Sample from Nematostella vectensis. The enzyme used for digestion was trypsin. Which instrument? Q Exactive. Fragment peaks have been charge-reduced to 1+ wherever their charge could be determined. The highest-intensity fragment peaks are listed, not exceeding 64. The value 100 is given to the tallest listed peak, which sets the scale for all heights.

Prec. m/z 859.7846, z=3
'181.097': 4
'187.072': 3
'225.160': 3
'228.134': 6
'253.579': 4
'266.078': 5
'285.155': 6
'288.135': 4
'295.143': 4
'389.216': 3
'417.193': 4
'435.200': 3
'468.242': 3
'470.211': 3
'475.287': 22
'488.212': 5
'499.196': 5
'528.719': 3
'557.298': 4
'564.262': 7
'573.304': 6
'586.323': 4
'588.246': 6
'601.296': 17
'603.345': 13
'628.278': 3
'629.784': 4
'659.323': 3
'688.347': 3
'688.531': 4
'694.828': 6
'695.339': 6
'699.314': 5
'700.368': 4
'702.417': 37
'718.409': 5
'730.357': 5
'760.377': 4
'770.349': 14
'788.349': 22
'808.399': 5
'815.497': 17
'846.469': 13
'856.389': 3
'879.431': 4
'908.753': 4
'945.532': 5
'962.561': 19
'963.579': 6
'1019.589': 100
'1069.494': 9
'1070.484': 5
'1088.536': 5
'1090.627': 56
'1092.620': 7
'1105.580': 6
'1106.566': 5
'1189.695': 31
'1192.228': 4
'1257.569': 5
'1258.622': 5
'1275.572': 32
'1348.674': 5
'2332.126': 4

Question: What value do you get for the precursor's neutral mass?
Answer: Applying (m/z − 1.00728) × 3 yields 2576.332 Da.

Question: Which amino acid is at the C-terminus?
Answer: K = lysine.

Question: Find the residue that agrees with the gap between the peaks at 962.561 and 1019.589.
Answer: Here the gap is 57.028, a match for glycine (G) with its residue mass of 57.021.

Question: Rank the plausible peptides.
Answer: EGVC(+57.02)AASLPTTMGIVAGFLVQNTLK
Probability correct: 0.99

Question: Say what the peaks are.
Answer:
* 187.072 = b2
* 228.134 = int. VQ
* 389.216 = int. AGFL
* 475.287 = y4
* 499.196 = b5-H2O
* 586.323 = y5-NH3
* 588.246 = b6
* 603.345 = y5
* 702.417 = y6
* 770.349 = b8-H2O
* 815.497 = y7
* 945.532 = y8-NH3
* 962.561 = y8
* 1019.589 = y9
* 1069.494 = b11-H2O
* 1090.627 = y10
* 1189.695 = y11
* 1257.569 = b13-H2O
* 1275.572 = b13

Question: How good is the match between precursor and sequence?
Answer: A theoretical m/z of 859.7854 puts the error at -0.9 ppm.

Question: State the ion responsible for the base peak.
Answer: The annotation at m/z 1019.589 is y9, which stands for the last 9 residues (GFLVQNTLK), charge 1+.

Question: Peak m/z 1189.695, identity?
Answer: The signal at m/z 1189.695 is annotated y11: the last 11 residues (VAGFLVQNTLK), charge 1+.